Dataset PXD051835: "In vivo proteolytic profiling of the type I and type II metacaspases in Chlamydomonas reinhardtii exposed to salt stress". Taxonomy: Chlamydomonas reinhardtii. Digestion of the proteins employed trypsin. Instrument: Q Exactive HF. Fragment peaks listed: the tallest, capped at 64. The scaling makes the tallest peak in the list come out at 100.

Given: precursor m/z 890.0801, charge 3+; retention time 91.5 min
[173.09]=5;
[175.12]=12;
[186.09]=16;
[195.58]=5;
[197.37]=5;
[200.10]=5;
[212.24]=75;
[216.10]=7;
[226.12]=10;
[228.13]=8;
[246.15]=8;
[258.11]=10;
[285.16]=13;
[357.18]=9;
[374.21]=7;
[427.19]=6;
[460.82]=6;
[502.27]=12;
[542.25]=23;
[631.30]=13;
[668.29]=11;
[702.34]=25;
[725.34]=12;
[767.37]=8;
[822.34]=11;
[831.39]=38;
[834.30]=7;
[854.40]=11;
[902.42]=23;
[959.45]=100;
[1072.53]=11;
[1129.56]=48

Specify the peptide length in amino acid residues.
27 residues long.

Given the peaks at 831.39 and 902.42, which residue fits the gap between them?
The match is alanine (A): gap 71.03, residue mass 71.04.

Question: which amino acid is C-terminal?
Arginine, written R.

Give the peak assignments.
173.09 = int(AT), 175.12 = y1, 186.09 = b2, 216.10 = int(QS), 226.12 = int(PQ), 228.13 = int(QV), 246.15 = y2, 258.11 = int(QE), 285.16 = b3, 357.18 = int(VQE), 374.21 = y4, 502.27 = y5, 542.25 = b5, 631.30 = y6, 668.29 = int(PQSPEE), 702.34 = y7, 767.37 = b7, 831.39 = y8, 854.40 = b8, 902.42 = y9, 959.45 = y10, 1072.53 = y11, 1129.56 = y12

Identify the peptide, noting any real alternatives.
GQVQEPQSPEEATSAGLGAEAEQAGAR
Certainty: 90%
Alternatives: none